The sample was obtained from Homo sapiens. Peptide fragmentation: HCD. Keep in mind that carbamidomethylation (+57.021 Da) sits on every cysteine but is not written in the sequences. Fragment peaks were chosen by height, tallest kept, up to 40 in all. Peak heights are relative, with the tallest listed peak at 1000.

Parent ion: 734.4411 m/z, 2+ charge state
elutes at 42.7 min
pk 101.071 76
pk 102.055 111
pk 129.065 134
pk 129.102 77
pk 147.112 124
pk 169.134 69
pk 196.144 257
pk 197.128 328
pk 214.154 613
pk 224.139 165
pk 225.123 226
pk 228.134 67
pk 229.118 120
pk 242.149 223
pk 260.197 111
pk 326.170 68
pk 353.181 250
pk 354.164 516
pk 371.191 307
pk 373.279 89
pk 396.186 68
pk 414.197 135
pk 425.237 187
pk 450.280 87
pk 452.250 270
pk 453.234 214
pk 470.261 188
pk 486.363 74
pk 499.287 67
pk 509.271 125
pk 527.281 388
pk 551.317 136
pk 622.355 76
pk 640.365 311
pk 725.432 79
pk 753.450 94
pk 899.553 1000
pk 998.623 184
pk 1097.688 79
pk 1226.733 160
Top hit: QIEVVPSASALIIK
How sure: 99%
Theoretical neutral mass: 1466.8708 Da
Precursor mass error: -2.2 ppm
Matched intensity: 84%
Backbone bonds with an ion: 8 of 13
Protein: Large ribosomal subunit protein uL11 (RPL12, P30050)
Organism: Homo sapiens
Precursor neutral mass: 1466.868 Da
Fragment matches:
101.07,a1
102.06,immonium E
129.10,y1-H2O
147.11,y1
169.13,internal VP-CO
197.13,internal VP
214.15,a2
224.14,b2-H2O
225.12,b2-NH3
229.12,internal EV
242.15,b2
260.20,y2
353.18,b3-H2O
354.16,b3-NH3
371.19,b3
373.28,y3
414.20,internal PSASA
425.24,internal EVVP
450.28,y9(2+)
452.25,b4-H2O
453.23,b4-NH3
470.26,b4
486.36,y4
527.28,internal PSASAL
551.32,b5-H2O
725.43,p-H2O(2+)
899.55,y9
998.62,y10
1097.69,y11
1226.73,y12